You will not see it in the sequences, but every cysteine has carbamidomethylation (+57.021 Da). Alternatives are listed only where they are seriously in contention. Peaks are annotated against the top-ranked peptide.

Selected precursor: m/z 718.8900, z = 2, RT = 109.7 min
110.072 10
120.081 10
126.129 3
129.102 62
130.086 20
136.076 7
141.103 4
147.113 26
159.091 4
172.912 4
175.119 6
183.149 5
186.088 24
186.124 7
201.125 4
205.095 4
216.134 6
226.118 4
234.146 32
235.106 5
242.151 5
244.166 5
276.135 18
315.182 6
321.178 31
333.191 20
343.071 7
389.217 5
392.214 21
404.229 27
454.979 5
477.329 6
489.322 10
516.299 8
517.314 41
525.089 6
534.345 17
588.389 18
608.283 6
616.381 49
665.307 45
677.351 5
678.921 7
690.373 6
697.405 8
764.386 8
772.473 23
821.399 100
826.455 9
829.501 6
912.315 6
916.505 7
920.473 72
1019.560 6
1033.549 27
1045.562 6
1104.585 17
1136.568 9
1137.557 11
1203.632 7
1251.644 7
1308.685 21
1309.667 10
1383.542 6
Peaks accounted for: 147.113: y1 +K; 234.146: y2 +S; 321.178: y3 +S; 392.214: y4 +A; 608.283: y6 +SE; 665.307: y7 +G; 764.386: y8 +V; 821.399: y9 +G; 920.473: y10 +V; 1033.549: y11 +L; 1104.585: y12 +A; 1251.644: y13 +F; 1308.685: y14 +G; 186.124: b2 +KG; 333.191: b3 +F; 404.229: b4 +A; 517.314: b5 +L; 616.381: b6 +V; 772.473: b8 +GV; 829.501: b9 +G; 1045.562: b11 +SE; 1203.632: b13 +AS; 129.102: y1-H2O; 130.086: y1-NH3; 216.134: y2-H2O; 315.182: b3-H2O; 489.322: a5; 588.389: a6; 205.095: GF internal; 276.135: GFA internal; 389.217: GFAL internal; 120.081: immonium F
Best candidate: KGFALVGVGSEASSK
How sure: 99%
Alternatives: none
Modified residues: none
Theoretical neutral mass: 1435.7671 Da
Share of listed intensity explained: 77%
Backbone bonds with an ion: 13 of 14
Protein: Cleavage and polyadenylation specificity factor subunit 6 (CPSF6, Q16630)
Residues: 124-138
Organism: Homo sapiens

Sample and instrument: The sample analysed here came from Homo sapiens. Sample conditions: strain: HEK293T; material: cells; method: Q Exactive, data-dependent MS/MS. Fragmented using HCD.